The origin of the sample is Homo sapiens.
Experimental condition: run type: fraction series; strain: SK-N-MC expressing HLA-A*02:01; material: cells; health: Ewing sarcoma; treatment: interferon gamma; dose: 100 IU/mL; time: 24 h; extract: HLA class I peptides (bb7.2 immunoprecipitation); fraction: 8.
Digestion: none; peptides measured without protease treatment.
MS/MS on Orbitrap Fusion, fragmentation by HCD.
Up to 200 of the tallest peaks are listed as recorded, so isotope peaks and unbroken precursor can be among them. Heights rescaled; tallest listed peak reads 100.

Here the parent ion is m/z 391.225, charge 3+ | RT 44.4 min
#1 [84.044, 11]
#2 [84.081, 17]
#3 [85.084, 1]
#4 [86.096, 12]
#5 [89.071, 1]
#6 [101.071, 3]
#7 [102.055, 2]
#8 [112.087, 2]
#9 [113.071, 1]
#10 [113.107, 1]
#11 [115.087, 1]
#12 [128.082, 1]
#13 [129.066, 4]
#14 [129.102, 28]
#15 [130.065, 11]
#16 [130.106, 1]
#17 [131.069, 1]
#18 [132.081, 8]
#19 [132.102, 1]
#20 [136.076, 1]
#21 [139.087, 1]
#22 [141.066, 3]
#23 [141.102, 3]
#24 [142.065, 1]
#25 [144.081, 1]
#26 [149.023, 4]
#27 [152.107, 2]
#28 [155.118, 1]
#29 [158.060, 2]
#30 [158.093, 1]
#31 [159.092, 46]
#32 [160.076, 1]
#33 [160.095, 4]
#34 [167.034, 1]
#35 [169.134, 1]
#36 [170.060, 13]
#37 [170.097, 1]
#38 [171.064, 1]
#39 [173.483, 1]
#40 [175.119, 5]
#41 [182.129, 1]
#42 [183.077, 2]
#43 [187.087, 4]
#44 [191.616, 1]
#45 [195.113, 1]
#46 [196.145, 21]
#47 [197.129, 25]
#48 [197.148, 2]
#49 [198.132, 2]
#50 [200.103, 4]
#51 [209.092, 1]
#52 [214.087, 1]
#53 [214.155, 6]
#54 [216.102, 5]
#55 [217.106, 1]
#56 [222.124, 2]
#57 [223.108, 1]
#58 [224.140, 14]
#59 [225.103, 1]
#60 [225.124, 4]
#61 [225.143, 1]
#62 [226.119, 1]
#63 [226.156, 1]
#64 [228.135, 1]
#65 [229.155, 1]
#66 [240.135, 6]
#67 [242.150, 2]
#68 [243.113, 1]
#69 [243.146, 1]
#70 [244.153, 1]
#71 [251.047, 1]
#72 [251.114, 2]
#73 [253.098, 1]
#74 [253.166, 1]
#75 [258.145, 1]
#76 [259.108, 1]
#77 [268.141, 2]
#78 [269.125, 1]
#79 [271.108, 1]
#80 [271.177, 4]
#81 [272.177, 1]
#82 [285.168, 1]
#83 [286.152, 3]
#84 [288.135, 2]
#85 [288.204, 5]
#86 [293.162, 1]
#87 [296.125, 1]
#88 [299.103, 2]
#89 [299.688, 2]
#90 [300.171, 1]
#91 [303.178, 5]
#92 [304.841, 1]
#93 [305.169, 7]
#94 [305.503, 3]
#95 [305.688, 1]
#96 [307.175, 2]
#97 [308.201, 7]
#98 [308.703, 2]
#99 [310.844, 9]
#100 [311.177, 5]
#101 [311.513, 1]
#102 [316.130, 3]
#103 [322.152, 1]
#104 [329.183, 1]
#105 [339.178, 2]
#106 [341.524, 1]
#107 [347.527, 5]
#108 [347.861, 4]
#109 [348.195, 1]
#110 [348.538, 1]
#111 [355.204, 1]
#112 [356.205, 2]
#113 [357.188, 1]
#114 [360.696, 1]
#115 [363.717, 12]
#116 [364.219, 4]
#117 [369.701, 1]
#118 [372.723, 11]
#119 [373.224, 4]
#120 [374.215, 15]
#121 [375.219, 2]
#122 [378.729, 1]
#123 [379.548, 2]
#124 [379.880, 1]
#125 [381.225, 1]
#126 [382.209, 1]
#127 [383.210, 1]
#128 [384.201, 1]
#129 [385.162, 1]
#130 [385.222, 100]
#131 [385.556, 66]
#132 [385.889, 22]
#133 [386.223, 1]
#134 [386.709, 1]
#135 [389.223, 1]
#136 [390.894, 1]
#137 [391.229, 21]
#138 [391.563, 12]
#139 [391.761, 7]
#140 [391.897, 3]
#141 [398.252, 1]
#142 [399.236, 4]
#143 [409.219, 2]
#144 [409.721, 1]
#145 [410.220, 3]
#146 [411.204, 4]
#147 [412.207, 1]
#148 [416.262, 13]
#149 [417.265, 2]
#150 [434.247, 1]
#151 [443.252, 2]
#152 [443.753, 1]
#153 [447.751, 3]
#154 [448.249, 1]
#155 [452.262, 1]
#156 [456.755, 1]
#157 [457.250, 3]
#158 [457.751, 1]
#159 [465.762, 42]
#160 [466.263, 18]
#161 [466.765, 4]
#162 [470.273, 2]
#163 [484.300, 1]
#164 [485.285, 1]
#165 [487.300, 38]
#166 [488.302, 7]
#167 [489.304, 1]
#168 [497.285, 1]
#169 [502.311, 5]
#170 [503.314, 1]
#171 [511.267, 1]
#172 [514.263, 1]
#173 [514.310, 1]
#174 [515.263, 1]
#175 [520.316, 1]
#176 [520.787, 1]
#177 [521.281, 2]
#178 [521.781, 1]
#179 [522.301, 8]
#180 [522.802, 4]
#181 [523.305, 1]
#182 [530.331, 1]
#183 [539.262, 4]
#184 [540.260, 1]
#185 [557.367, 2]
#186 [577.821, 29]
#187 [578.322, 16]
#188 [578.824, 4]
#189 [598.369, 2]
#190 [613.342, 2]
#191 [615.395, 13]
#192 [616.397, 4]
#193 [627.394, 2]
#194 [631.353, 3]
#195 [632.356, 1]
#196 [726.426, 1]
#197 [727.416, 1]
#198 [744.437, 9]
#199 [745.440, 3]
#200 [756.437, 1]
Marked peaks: 132.102: y(1) +L; 288.204: y(2) +R; 416.262: y(3) +Q; 487.300: y(4) +A; 244.153: y(4)++; 615.395: y(5) +K; 308.201: y(5)++; 744.437: y(6) +E; 372.723: y(6)++; 465.762: y(7)++ +W; 310.844: y(7)+++; 522.301: y(8)++ +L; 348.538: y(8)+++; 242.150: b(2) +QL; 520.787: b(8)++; 271.177: y(2)-NH3; 398.252: y(3)-H2O; 399.236: y(3)-NH3; 470.273: y(4)-NH3; 598.369: y(5)-NH3; 299.688: y(5)-NH3++; 726.426: y(6)-H2O; 727.416: y(6)-NH3; 363.717: y(6)-H2O++; 456.755: y(7)-H2O++; 457.250: y(7)-NH3++; 224.140: b(2)-H2O; 225.124: b(2)-NH3; 410.220: b(3)-H2O; 411.204: b(3)-NH3; 539.262: b(4)-H2O; 369.701: b(6)-H2O++; 101.071: a(1); 214.155: a(2); 385.222: prec-H2O+++; 200.103: int AQ; 240.135: int EK-H2O; 258.145: int EK; 272.177: int LW-CO; 285.168: int QR; 288.135: int WE-CO; 300.171: int LW; 316.130: int WE; 329.183: int EKA; 356.205: int AQR; 484.300: int KAQR; 515.263: int WEKA; 84.044: imm(E-H2O); 84.081: imm(K-NH3); 86.096: imm(L/I); 102.055: imm(E); 112.087: imm(R-NH3); 159.092: imm(W); 85.084: imm(K-NH3) M+1; 160.095: imm(W) M+1; 225.143: b(2)-H2O M+1; 308.703: y(5)++ M+1; 311.177: y(7)+++ M+1; 311.513: y(7)+++ M+2; 364.219: y(6)-H2O++ M+1; 373.224: y(6)++ M+1; 385.556: prec-H2O+++ M+1; 385.889: prec-H2O+++ M+2; 386.223: prec-H2O+++ M+3; 412.207: b(3)-NH3 M+1; 417.265: y(3) M+1; 457.751: y(7)-NH3++ M+1; 466.263: y(7)++ M+1; 466.765: y(7)++ M+2; 488.302: y(4) M+1; 489.304: y(4) M+2; 522.802: y(8)++ M+1; 523.305: y(8)++ M+2; 616.397: y(5) M+1; 745.440: y(6) M+1
Suggested sequence: QLWEKAQRL, probability 99%
Mods: none | Calculated monoisotopic mass: 1170.6509 Da | Bond coverage: 8 of 8 | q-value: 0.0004 | Precursor neutral mass: 1170.653 Da | Stretches of unproven order: none